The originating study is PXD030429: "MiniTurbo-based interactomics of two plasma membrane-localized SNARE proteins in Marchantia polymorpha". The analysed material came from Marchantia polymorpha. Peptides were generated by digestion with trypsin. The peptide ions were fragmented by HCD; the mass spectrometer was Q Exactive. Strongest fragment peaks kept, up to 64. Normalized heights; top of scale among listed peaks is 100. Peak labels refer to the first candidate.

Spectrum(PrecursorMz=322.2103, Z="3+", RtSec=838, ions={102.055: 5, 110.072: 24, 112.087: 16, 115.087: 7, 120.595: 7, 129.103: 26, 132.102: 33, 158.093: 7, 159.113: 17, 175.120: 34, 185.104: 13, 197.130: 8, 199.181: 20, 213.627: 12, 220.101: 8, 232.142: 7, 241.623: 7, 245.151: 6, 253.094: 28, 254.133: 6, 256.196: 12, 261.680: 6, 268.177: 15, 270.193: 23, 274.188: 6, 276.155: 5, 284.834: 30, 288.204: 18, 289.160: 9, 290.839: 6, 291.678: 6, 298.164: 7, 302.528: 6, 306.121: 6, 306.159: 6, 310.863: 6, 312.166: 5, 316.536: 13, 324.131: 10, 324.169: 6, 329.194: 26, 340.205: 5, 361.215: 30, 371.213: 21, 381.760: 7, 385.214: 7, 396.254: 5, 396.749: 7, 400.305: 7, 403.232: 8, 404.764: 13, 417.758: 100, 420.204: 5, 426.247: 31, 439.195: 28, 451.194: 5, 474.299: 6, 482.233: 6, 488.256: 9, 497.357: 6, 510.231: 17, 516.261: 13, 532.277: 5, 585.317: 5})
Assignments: 112.087 Imm-R-NH3 | 158.093 y1-NH3 | 175.120 y1 | 199.181 a2 | 213.627 y4²⁺ | 232.142 y2 | 261.680 b4-NH3²⁺ | 270.193 b4²⁺ | 291.678 y5²⁺ | 312.166 y3-NH3 | 316.536 prec-NH3³⁺ | 329.194 y3 | 361.215 y6-NH3²⁺ | 417.758 y7-NH3²⁺ | 426.247 y4
What it could be:
1) LLRRPPGR: 98%
Chemical formula: C42H77N17O9 | Precursor mass error: +0.1 ppm | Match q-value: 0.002 | Cleavage: one end was not made by the enzyme | Residues whose order the peaks leave open: L1-R3